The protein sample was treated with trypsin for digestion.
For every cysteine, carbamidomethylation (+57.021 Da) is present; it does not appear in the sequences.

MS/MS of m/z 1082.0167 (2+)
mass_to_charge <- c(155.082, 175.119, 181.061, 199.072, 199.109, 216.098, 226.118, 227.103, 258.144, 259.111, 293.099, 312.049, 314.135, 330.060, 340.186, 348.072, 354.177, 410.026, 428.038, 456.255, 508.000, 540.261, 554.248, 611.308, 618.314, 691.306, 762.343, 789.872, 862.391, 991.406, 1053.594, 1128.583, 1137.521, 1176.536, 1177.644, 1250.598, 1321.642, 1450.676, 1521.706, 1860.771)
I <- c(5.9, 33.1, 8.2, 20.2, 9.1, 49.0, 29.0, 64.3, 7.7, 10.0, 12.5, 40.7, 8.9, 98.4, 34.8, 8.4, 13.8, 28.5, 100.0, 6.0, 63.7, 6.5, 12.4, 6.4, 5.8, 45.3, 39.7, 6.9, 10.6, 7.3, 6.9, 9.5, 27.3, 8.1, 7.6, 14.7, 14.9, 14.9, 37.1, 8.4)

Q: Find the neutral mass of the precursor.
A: It comes to 2162.019 Da, via (m/z − 1.00728) × 2.

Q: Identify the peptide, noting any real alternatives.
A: NTSPEIAEAIFEVAHYDEK
Reliability: 99%

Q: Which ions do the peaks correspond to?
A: 199.07: b2-NH3, 216.10: b2, 258.14: y2-H2O, 314.14: internal SPE, 340.19: internal PEI, 554.25: y4, 691.31: y5, 762.34: y6, 1137.52: y9, 1250.60: y10, 1321.64: y11, 1450.68: y12, 1521.71: y13